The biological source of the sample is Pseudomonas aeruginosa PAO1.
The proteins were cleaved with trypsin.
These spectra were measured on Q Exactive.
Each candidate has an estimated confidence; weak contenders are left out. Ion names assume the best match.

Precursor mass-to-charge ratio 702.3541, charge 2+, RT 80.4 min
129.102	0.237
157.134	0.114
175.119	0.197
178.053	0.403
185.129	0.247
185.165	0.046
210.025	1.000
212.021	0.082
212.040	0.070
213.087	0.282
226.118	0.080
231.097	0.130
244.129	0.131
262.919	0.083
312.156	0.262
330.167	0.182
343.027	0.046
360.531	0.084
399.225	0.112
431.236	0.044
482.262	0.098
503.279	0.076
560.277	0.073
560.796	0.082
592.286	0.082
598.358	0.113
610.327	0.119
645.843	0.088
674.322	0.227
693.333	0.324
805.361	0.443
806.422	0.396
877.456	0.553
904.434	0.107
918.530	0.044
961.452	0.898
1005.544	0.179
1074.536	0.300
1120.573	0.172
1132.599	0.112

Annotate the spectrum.
y1 175.12, b2-18 213.09, b2 231.10, b3-18 312.16, b3 330.17, y3 431.24, b5-18 482.26, y4 560.28, y5 674.32, y6 805.36, y7 904.43, y8 961.45, y9 1074.54

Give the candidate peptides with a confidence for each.
ETVLGVMNEQQR
How sure: near certain, 99%
Other candidates: none found
Apparently also in the isolation window: LAVDKALTANMTR, charge 2, m/z 702.39; its peaks: b2 185.13, b4 399.23, y5 592.29, b6 598.36, y6 693.33, y7 806.42, y8 877.46, y10 1120.57